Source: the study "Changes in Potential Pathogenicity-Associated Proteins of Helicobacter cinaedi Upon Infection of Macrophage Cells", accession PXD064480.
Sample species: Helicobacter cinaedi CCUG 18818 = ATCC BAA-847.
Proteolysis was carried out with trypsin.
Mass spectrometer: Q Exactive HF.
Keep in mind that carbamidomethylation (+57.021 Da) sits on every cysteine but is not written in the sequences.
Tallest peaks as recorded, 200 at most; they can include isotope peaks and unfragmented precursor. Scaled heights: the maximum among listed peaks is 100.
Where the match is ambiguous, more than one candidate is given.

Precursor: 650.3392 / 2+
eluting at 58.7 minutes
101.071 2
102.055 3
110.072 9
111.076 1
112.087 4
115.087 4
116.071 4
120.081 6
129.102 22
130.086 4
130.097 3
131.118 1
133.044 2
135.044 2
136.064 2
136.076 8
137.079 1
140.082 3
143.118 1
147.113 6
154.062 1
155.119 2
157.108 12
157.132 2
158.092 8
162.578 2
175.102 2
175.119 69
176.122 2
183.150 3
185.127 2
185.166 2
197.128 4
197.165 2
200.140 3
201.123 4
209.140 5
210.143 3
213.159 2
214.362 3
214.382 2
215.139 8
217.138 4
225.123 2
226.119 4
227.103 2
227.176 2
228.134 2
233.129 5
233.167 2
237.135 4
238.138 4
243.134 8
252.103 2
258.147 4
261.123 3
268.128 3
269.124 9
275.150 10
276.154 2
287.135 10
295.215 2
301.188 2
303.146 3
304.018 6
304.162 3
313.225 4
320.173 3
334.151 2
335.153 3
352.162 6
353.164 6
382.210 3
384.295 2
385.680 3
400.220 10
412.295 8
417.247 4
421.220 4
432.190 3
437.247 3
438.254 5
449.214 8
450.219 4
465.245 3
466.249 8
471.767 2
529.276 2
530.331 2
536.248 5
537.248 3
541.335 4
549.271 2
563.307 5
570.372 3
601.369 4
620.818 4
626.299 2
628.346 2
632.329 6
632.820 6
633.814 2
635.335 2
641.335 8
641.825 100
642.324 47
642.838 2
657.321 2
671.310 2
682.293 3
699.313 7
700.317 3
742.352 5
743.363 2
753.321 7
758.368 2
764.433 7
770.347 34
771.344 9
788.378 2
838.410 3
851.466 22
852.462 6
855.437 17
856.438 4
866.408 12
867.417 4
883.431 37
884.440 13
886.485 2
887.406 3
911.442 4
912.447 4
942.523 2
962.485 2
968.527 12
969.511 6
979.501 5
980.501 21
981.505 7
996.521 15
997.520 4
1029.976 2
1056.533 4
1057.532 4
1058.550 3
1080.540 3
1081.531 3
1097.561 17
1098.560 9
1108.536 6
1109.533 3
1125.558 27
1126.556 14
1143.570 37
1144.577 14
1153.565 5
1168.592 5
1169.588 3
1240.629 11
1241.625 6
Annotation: y(1) at 175.119 | y(2) at 304.162 | y(3) at 417.247 | y(4) at 530.331 | y(5) at 601.369 | y(5)²⁺ at 301.188 | y(6) at 764.433 | y(7) at 851.466 | y(8) at 980.501 | y(9) at 1143.570 | b(2) at 320.173 | b(3) at 449.214 | b(4) at 536.248 | b(5) at 699.313 | b(6) at 770.347 | b(6)²⁺ at 385.680 | b(7) at 883.431 | b(8) at 996.521 | b(9) at 1125.558 | y(1)-H2O at 157.108 | y(1)-NH3 at 158.092 | y(2)-NH3 at 287.135 | y(3)-NH3 at 400.220 | y(8)-H2O at 962.485 | b(2)-NH3 at 303.146 | b(3)-NH3 at 432.190 | b(5)-NH3 at 682.293 | b(6)-NH3 at 753.321 | b(7)-NH3 at 866.408 | b(8)-NH3 at 979.501 | b(9)-NH3 at 1108.536 | a(3) at 421.220 | a(6) at 742.352 | a(7) at 855.437 | a(8) at 968.527 | a(9) at 1097.561 | parent-H2O²⁺ at 641.335 | parent-NH3²⁺ at 641.825 | int. AI-CO at 157.132 | int. AI at 185.127 | int. LE-CO at 215.139 | int. LE-H2O at 225.123 | int. IL at 227.176 | int. LE at 243.134 | imm(E) at 102.055 | imm(R-NH3) at 112.087 | imm(Y) at 136.076 | imm(Y)+i at 137.079 | y(1)+i at 176.122 | b(3)+i at 450.219 | b(4)+i at 537.248 | parent-NH3²⁺+i at 642.324 | b(5)+i at 700.317 | b(6)+i at 771.344 | y(7)+i at 852.462 | a(7)+i at 856.438 | b(7)-NH3+i at 867.417 | b(7)+i at 884.440 | y(8)+i at 981.505 | b(8)+i at 997.520 | a(9)+i at 1098.560 | b(9)-NH3+i at 1109.533 | b(9)+i at 1126.556 | y(9)+i at 1144.577
Peptide: RYESYAILER
ID confidence: 0.99
Modifications: none
Formula: C58H90N16O18
Calculated mass: 1298.6619 Da
Precursor error: +1.5 ppm
Bonds covered: 9 of 9
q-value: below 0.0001
Protein's organism: Helicobacter cinaedi